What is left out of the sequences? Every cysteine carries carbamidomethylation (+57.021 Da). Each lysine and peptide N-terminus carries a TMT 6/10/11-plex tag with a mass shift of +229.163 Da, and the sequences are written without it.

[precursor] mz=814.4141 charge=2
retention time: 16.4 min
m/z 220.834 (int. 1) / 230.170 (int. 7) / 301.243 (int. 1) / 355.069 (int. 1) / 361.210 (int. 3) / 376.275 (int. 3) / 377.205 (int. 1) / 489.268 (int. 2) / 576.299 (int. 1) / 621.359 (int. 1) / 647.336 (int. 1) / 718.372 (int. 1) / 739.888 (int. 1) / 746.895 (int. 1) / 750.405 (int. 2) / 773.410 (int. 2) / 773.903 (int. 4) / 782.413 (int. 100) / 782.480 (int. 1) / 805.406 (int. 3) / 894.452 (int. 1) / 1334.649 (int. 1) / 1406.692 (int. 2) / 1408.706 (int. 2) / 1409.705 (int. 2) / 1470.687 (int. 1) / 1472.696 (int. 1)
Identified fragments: 230.170 -> cleaved tag; 361.210 -> b1; 376.275 -> y1; 489.268 -> b2; 576.299 -> b3; 647.336 -> b4; 718.372 -> b5; 782.413 -> precursor-64(2+); 805.406 -> b6
Candidate peptides: {"MQSAASGENM(+15.99)K": 0.90}
Modified residues: oxidation on M10 | Formula: C60[13C]8H116N16[15N]2O23S2 | Precursor mass error: +1.5 ppm | Cleavages seen: 7 of 10 | Source protein: sulfate adenylyltransferase (sat, A0A6P1ZKR7) | Position in protein: 418-428 | Protein's organism: Oceanidesulfovibrio marinus | Observed mass: 1626.814 Da | Order not shown by the fragments: G7-M10

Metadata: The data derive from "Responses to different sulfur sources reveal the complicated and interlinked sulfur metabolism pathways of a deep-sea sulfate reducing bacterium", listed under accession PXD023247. Taxon: Oceanidesulfovibrio marinus. The sample: run type: fraction series; strain: CS1; material: cells. The protease used was trypsin. Instrument: Q Exactive Plus; fragmentation: HCD.